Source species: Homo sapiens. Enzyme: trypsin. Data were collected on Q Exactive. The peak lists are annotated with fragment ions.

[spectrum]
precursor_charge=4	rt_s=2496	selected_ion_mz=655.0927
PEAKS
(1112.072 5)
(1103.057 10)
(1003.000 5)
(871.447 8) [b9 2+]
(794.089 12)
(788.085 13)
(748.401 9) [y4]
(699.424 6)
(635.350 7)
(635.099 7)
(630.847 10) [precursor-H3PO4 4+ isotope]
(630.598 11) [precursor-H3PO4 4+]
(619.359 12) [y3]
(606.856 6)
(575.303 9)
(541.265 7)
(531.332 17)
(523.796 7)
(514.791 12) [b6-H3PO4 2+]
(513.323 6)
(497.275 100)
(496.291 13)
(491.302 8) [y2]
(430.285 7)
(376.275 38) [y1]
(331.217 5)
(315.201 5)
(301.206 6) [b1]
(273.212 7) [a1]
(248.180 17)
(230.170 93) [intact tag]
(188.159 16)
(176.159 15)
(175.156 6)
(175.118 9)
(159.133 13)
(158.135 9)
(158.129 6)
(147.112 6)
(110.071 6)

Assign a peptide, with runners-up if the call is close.
(+229.16)-AGK(+229.16)ES(+79.97)DEK(+229.16)EQEQDK(+229.16)
Probability correct: 0.99

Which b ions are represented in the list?
b1 and b9.

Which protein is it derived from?
Pre-mRNA-processing factor 40 homolog B (PRPF40B, Q6NWY9), residues 806 to 819.

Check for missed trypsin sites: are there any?
2; cleavage was missed after K3 and K8.

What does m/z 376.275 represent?
Peak at m/z 376.275, assigned y1: the last residue (K), charge 1+.